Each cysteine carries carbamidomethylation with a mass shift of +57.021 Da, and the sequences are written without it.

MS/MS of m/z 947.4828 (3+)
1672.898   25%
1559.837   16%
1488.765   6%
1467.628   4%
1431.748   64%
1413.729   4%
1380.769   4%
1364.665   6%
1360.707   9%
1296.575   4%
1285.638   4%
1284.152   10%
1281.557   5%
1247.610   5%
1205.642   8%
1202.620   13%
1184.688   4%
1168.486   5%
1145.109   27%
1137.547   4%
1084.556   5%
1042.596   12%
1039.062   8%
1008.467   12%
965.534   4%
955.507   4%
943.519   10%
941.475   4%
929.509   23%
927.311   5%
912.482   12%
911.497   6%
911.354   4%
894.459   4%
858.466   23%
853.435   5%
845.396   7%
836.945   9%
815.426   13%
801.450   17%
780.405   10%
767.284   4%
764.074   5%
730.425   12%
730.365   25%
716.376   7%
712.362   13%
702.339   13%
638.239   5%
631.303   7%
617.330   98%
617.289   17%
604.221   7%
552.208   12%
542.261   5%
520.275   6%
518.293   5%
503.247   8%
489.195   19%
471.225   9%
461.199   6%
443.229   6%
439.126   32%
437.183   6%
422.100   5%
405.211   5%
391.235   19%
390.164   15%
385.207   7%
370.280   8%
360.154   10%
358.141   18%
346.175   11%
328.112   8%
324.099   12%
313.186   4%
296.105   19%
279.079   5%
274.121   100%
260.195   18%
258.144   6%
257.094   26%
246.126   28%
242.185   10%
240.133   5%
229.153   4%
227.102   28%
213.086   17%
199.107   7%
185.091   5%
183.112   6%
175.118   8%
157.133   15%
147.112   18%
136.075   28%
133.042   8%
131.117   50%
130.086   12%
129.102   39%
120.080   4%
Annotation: 147.112: y1; 260.195: y2; 391.235: y3; 520.275: y4; 617.330: y5; 801.450: y7; 929.509: y8; 1042.596: y9; 1431.748: y12; 716.376: y12^2+; 1559.837: y13; 965.534: y16^2+; 1039.062: y17^2+; 1145.109: y19^2+; 1202.620: y20^2+; 1284.152: y21^2+; 274.121: b2; 437.183: b3; 552.208: b4; 911.354: b7; 1168.486: b9; 129.102: y1-H2O; 130.086: y1-NH3; 242.185: y2-H2O; 503.247: y4-NH3; 911.497: y8-H2O; 912.482: y8-NH3; 1413.729: y12-H2O; 246.126: a2; 941.475: precursor-H2O^3+; 185.091: int DP-CO; 199.107: int PE-CO; 213.086: int DP; 227.102: int PE; 240.133: int EK-H2O; 258.144: int EK; 296.105: int CY-CO; 313.186: int LQA; 324.099: int CY; 328.112: int DPD; 358.141: int PEM; 360.154: int PDF; 370.280: int KLK; 390.164: int PEY; 405.211: int FEK; 439.126: int CYD; 471.225: int LPEM; 489.195: int PDFE; 518.293: int FEKL; 617.289: int PDFEK; 631.303: int PEYLQ; 702.339: int PEYLQA; 120.080: imm(F); 133.042: imm(C(cam)); 136.075: imm(Y)
Likeliest peptide: LCYDPDFEKLKPEYLQALPEMLK
Certainty: 99%
Next best: n/a
Modifications: only the fixed ones
Elemental formula: C131H202N28O38S2
Monoisotopic mass: 2839.4176 Da
Explained intensity: 69%
Source protein: Glutathione S-transferase Mu 2 (GSTM2, P28161)
Position in protein: 114-136
Order taken from the database: L1-C2, P5-D6, E8-K9, P12-Y14, A17-L18

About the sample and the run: Sample origin: Homo sapiens. Peptides were generated by digestion with trypsin. The fragments were produced by HCD.